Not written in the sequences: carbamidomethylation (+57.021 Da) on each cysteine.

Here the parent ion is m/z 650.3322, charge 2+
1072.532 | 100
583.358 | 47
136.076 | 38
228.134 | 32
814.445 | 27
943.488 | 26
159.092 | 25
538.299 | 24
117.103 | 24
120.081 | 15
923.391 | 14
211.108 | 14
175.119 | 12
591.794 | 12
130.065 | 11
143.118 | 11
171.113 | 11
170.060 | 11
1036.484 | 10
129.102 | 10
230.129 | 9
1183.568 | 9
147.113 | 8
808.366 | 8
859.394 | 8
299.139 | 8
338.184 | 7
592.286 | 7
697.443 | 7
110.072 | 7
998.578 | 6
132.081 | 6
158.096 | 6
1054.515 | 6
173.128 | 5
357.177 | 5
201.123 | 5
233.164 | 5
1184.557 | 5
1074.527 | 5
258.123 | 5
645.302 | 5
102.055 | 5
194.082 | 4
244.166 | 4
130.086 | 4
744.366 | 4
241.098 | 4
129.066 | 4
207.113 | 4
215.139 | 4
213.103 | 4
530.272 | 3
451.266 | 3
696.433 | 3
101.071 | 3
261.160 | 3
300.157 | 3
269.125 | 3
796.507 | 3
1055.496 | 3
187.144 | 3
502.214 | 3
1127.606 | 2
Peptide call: VQEEYLSLYR
Certainty: secure
Other contenders: none found
Chemical formula: C59H90N14O19; Calculated mass: 1298.6507 Da; Precursor error: -0.6 ppm; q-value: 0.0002; Source protein: Ubiquitin-activating enzyme E1, putative (Tb08.26A17.680, Q57XC5); Protein positions: 912-921; Taxon: Trypanosoma brucei
Assignments:
1072.532 | 100 y8
583.358 | 47 ?
136.076 | 38 immonium Y
228.134 | 32 b2
814.445 | 27 y6
943.488 | 26 y7
159.092 | 25 ?
538.299 | 24 y4
117.103 | 24 ?
120.081 | 15 ?
923.391 | 14 ?
211.108 | 14 b2-17
175.119 | 12 y1
591.794 | 12 y9-18^2
130.065 | 11 ?
143.118 | 11 ?
171.113 | 11 ?
170.060 | 11 ?
1036.484 | 10 ?
129.102 | 10 ?
230.129 | 9 ?
1183.568 | 9 y9-17
147.113 | 8 ?
808.366 | 8 ?
859.394 | 8 ?
299.139 | 8 ?
338.184 | 7 y2
592.286 | 7 y9-17^2
697.443 | 7 ?
110.072 | 7 ?
998.578 | 6 ?
132.081 | 6 ?
158.096 | 6 ?
1054.515 | 6 y8-18
173.128 | 5 int LS-28
357.177 | 5 b3
201.123 | 5 int LS
233.164 | 5 ?
1184.557 | 5 ?
1074.527 | 5 ?
258.123 | 5 ?
645.302 | 5 ?
102.055 | 5 immonium E
194.082 | 4 ?
244.166 | 4 ?
130.086 | 4 ?
744.366 | 4 ?
241.098 | 4 ?
129.066 | 4 ?
207.113 | 4 ?
215.139 | 4 ?
213.103 | 4 ?
530.272 | 3 ?
451.266 | 3 y3
696.433 | 3 ?
101.071 | 3 immonium Q
261.160 | 3 ?
300.157 | 3 ?
269.125 | 3 ?
796.507 | 3 ?
1055.496 | 3 y8-17
187.144 | 3 ?
502.214 | 3 ?
1127.606 | 2 ?

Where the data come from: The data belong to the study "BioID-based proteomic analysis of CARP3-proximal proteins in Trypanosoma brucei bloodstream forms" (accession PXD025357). The sample comes from Trypanosoma brucei. The sample: material: cells; time: bloodstream form. Cleavage enzyme: trypsin. MS used: Q Exactive. Fragment m/z values are singly charged equivalents where a charge could be assigned, and as recorded otherwise.